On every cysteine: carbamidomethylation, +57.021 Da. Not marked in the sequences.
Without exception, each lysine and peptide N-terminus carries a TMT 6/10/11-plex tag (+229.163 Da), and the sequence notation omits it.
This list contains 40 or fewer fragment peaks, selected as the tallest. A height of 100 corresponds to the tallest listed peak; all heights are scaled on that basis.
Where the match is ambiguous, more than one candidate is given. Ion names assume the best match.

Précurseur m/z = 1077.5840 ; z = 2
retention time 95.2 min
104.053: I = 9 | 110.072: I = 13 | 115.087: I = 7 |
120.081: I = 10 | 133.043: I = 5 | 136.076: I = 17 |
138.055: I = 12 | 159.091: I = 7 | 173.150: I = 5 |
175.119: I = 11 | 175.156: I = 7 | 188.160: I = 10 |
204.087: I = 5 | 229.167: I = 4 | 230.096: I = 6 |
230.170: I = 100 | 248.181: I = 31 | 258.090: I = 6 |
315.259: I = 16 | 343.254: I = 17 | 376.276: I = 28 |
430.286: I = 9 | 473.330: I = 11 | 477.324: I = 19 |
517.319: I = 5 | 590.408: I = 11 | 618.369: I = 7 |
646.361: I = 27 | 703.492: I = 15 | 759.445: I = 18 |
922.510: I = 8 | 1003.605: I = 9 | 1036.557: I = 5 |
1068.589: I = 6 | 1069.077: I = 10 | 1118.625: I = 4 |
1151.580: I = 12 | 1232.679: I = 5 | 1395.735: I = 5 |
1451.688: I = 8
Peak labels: y1 +K 376.276; y2 +T 477.324; y3 +L 590.408; y4 +L 703.492; y7 +AND 1003.605; y8 +D 1118.625; y9 +N 1232.679; y10 +Y 1395.735; b1 +I 343.254; b2 +S 430.286; b3 +S 517.319; b4 +E 646.361; b5 +I 759.445; b6 +Y 922.510; b7 +N 1036.557; b8 +D 1151.580; b11 +AND 1451.688; a1 315.259; a4 618.369; parent-18^2+ 1068.589; parent-17^2+ 1069.077; imm(Y) 136.076; intact tag 230.170
Match: ISSEIYNDANDLLTK, 99%
Modified residues: only the fixed ones | Elemental formula: C89[13C]8H158N20[15N]2O32 | Calculated monoisotopic mass: 2153.1622 Da | Precursor mass error: -4.0 ppm | Species: Bos taurus | Residues whose order the peaks leave open: A9-D11

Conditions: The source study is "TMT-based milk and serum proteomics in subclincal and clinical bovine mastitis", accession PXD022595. Sample origin: Bos taurus. Sample conditions: material: serum. Proteins were subjected to digestion with trypsin. Data were collected on Q Exactive.